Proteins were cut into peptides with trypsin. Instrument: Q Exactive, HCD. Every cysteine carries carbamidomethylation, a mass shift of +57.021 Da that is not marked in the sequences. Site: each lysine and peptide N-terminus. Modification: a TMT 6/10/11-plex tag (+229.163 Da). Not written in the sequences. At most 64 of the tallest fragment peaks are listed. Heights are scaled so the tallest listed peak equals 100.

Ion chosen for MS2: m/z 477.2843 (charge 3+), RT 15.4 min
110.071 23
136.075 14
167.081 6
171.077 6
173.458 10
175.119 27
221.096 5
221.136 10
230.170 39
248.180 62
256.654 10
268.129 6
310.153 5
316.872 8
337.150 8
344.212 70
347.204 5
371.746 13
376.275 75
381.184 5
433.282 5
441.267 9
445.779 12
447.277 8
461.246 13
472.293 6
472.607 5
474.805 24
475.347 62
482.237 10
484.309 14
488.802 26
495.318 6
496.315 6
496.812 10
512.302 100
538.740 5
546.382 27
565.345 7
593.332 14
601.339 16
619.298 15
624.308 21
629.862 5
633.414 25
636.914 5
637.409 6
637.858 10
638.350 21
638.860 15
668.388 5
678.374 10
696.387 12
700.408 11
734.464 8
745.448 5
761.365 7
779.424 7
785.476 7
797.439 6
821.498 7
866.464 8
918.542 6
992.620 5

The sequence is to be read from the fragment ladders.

Precursor (3+) at m/z 477.2843: neutral mass 1428.831 Da.

y ladder, read from the C-terminal end, beginning with water plus a proton (19.018):
y1 376.275: +357.257 = K(+229.16)
y2 475.347: +99.072 = V
y3 546.382: +71.035 = A
y4 633.414: +87.032 = S
y5 734.464: +101.050 = T
y6 821.498: +87.034 = S
y7 918.542: +97.044 = P
Remainder from the last y ion to MH+: 511.30 = unidentified residues

b ions: N-terminus first, starting mass one proton (1.007):
b1 344.212: +343.205 = N with the terminal +229.16
b2 441.267: +97.055 = P
b3 512.302: +71.035 = A
b5 696.387: +184.085 = a gap that could be P + S
b6 797.439: +101.052 = T

The peptide NPAPSTSAVK is the match, with a theoretical mass of 1428.834 Da.

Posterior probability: 99%
Annotation:
230.17 → cleaved tag
344.21 → b1
376.28 → y1
441.27 → b2
475.35 → y2
484.31 → a3
512.30 → b3
546.38 → y3
633.41 → y4
678.37 → b5-H2O
696.39 → b5
734.46 → y5
779.42 → b6-H2O
797.44 → b6
821.50 → y6
866.46 → b7-H2O
918.54 → y7